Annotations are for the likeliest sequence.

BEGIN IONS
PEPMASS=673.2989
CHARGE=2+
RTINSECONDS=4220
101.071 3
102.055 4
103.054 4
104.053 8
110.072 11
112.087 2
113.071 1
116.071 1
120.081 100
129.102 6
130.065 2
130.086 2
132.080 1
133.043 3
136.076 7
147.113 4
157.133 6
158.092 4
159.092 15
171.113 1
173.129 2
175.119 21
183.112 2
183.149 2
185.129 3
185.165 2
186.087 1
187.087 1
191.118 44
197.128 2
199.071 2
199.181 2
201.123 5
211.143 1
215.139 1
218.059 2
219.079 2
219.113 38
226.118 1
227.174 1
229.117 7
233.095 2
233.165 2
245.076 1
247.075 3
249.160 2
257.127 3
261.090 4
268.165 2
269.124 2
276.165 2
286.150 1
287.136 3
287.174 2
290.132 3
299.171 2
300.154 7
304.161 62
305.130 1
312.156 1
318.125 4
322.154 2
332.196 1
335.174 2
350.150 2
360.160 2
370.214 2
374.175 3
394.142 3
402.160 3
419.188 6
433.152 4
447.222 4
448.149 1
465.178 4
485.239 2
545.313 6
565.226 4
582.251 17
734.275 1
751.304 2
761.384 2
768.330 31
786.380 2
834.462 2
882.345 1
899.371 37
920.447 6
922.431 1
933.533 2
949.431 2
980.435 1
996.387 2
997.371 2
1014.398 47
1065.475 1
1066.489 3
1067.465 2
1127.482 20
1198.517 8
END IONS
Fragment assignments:
- y1, 175.12
- y2, 304.16
- y3, 419.19
- y4, 582.25
- y5, 768.33
- y6, 899.37
- y7, 1014.40
- y8, 1127.48
- y9, 1198.52
- b2, 219.11
- b3, 332.20
- b4, 447.22
- y1-NH3, 158.09
- y2-H2O, 286.15
- y2-NH3, 287.14
- y3-NH3, 402.16
- y4-NH3, 565.23
- y5-NH3, 751.30
- y6-NH3, 882.35
- y7-H2O, 996.39
- y7-NH3, 997.37
- a2, 191.12
- int(AI-CO), 157.13
- int(AI), 185.13
- int(ID-CO), 201.12
- int(DM-CO), 219.08
- int(ID), 229.12
- int(DE), 245.08
- int(DM), 247.08
- int(MW-CO), 290.13
- int(AID), 300.15
- int(MW), 318.13
- int(WY-CO), 322.15
- int(WY), 350.15
- int(IDM), 360.16
- int(DMW), 433.15
- int(WYD), 465.18
- imm(E), 102.06
- imm(M), 104.05
- imm(R-NH3), 112.09
- imm(F), 120.08
- imm(Y), 136.08
- imm(W), 159.09
Call: FAIDMWYDER (prob. 99%)
Modifications: none | Chemical formula: C62H84N14O18S | Calculated mass: 1344.5809 Da | Precursor error: +1.8 ppm | Stretches of unproven order: none

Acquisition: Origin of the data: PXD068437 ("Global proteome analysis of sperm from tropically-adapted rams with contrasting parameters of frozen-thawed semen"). In terms of species, the sample is from Ovis aries. The proteins had been digested by trypsin. The peptides were measured on Q Exactive Plus.